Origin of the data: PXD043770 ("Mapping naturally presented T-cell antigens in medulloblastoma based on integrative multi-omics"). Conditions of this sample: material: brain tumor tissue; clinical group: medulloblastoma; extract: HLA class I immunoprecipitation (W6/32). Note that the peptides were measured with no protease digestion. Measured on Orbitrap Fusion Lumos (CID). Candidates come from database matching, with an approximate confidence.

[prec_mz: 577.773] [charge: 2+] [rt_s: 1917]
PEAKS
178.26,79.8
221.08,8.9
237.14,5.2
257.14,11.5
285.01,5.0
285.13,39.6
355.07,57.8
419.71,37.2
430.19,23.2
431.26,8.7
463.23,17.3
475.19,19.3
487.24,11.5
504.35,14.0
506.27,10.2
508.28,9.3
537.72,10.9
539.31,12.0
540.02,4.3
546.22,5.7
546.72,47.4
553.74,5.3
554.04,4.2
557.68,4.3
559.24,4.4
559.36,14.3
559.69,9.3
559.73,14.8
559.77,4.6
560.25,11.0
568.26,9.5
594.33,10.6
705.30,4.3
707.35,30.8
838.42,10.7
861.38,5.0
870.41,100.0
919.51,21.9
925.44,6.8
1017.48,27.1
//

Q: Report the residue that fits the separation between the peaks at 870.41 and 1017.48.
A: The peaks are 147.07 apart, matching phenylalanine (F) with residue mass 147.07.

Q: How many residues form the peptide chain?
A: 9 amino acid residues.

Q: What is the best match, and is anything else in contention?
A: HFYSNPARY
Estimated probability: 99%

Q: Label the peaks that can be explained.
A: a2 257.14, b2 285.13, b3-H2O 430.19, b8^2 487.24, y4 506.27, y6 707.35, y7 870.41, y8 1017.48

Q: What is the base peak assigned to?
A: The ion y7 accounts for m/z 870.41: the last 7 residues (YSNPARY), charge 1+.